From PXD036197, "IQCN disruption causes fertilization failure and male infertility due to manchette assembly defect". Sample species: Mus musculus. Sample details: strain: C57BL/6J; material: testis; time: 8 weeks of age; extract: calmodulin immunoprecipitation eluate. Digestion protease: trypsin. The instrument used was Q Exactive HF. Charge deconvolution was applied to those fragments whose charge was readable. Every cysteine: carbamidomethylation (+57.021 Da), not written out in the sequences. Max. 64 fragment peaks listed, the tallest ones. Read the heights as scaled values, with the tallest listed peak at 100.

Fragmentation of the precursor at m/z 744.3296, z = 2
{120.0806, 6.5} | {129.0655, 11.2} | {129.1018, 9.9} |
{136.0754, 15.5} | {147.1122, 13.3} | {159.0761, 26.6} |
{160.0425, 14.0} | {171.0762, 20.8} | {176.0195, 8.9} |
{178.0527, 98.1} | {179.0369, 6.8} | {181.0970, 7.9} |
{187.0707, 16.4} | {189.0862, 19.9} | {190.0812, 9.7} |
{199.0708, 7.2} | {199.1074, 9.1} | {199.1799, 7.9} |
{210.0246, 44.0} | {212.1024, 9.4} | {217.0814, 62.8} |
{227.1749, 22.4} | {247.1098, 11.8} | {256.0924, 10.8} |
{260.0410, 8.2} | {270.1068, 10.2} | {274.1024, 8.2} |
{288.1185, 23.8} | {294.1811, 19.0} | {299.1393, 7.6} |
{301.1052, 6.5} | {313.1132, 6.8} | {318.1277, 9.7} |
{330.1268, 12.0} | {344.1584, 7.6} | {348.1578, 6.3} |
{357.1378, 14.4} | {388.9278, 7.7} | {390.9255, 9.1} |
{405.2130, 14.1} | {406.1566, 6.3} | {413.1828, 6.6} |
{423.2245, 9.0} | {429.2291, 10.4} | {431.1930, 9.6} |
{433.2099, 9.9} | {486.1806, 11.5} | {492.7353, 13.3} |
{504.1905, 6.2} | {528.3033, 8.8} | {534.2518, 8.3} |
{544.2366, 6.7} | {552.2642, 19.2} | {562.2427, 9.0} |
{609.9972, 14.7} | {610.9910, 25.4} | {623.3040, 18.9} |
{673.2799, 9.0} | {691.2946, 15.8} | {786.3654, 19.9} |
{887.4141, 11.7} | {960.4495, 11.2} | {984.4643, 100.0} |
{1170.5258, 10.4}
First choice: TDTGEPTYAEEFK
Chance of being right: 99%
Modifications: none; Elemental formula: C65H94N14O26; Error: -1.2 ppm; Share of listed intensity explained: 57%; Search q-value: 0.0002; Protein: Immunoglobulin heavy variable 9-1 (Ighv9-1, A0A0B4J1P3); Organism: Mus musculus; Observed mass: 1486.645 Da
Annotation:
{120.0806, 6.5} <imm(F)> | {129.0655, 11.2} <?> | {129.1018, 9.9} <y1-18> |
{136.0754, 15.5} <imm(Y)> | {147.1122, 13.3} <y1> | {159.0761, 26.6} <internal-TG> |
{160.0425, 14.0} <?> | {171.0762, 20.8} <?> | {176.0195, 8.9} <?> |
{178.0527, 98.1} <?> | {179.0369, 6.8} <?> | {181.0970, 7.9} <internal-PT-18> |
{187.0707, 16.4} <internal-GE> | {189.0862, 19.9} <a2> | {190.0812, 9.7} <?> |
{199.0708, 7.2} <b2-18> | {199.1074, 9.1} <internal-PT> | {199.1799, 7.9} <?> |
{210.0246, 44.0} <?> | {212.1024, 9.4} <?> | {217.0814, 62.8} <b2> |
{227.1749, 22.4} <?> | {247.1098, 11.8} <?> | {256.0924, 10.8} <internal-DTG-18> |
{260.0410, 8.2} <?> | {270.1068, 10.2} <internal-TGE-18> | {274.1024, 8.2} <internal-DTG> |
{288.1185, 23.8} <internal-TGE> | {294.1811, 19.0} <y2> | {299.1393, 7.6} <?> |
{301.1052, 6.5} <?> | {313.1132, 6.8} <?> | {318.1277, 9.7} <b3> |
{330.1268, 12.0} <internal-AEE> | {344.1584, 7.6} <?> | {348.1578, 6.3} <?> |
{357.1378, 14.4} <b4-18> | {388.9278, 7.7} <?> | {390.9255, 9.1} <?> |
{405.2130, 14.1} <y3-18> | {406.1566, 6.3} <internal-EEF> | {413.1828, 6.6} <?> |
{423.2245, 9.0} <y3> | {429.2291, 10.4} <?> | {431.1930, 9.6} <?> |
{433.2099, 9.9} <internal-PTYA> | {486.1806, 11.5} <b5-18> | {492.7353, 13.3} <y8(2+)> |
{504.1905, 6.2} <b5> | {528.3033, 8.8} <?> | {534.2518, 8.3} <y4-18> |
{544.2366, 6.7} <?> | {552.2642, 19.2} <y4> | {562.2427, 9.0} <?> |
{609.9972, 14.7} <?> | {610.9910, 25.4} <?> | {623.3040, 18.9} <y5> |
{673.2799, 9.0} <?> | {691.2946, 15.8} <internal-PTYAEE> | {786.3654, 19.9} <y6> |
{887.4141, 11.7} <y7> | {960.4495, 11.2} <?> | {984.4643, 100.0} <y8> |
{1170.5258, 10.4} <y10>